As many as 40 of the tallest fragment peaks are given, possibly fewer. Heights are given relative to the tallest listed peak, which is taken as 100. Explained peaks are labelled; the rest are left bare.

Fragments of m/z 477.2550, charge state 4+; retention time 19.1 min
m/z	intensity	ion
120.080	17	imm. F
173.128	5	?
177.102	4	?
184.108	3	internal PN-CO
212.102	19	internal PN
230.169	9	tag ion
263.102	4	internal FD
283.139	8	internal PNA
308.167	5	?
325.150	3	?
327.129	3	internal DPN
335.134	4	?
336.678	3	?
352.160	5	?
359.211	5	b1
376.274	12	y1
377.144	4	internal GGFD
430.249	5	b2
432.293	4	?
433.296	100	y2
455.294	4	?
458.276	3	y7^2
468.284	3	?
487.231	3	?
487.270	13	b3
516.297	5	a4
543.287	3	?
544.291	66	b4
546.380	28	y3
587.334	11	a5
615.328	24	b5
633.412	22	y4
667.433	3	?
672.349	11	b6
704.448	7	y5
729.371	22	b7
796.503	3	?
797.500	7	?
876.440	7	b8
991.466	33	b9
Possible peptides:
* [+229.1629]-EAGGAGGFDPNASIGK[+229.1629] | very high, 99%
Molecular formula: C77[13C]8H134N20[15N]2O27
Calculated mass: 1904.9998 Da
Error: -4.7 ppm
Intensity explained: 88%
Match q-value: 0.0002
Protein: Putative heat shock protein (CTHT_0055270, G0SBY8)
Neutral mass: 1904.991 Da
Residues whose order the peaks leave open: P10-N11

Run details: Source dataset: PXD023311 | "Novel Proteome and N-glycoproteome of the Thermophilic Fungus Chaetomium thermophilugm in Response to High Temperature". Species: Thermochaetoides thermophila. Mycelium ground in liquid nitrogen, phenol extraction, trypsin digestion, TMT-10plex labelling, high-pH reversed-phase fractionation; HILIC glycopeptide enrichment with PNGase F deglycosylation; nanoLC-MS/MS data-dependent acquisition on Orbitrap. Experimental condition: strain: CGMCC 3.17990; material: mycelium; medium: CCM medium; time: 3 days growth; temperature: 30, 50 and 55 °C mixed in one TMT set; fraction: 14. Digest: trypsin. Mass spectrometer Q Exactive Plus, fragmentation HCD.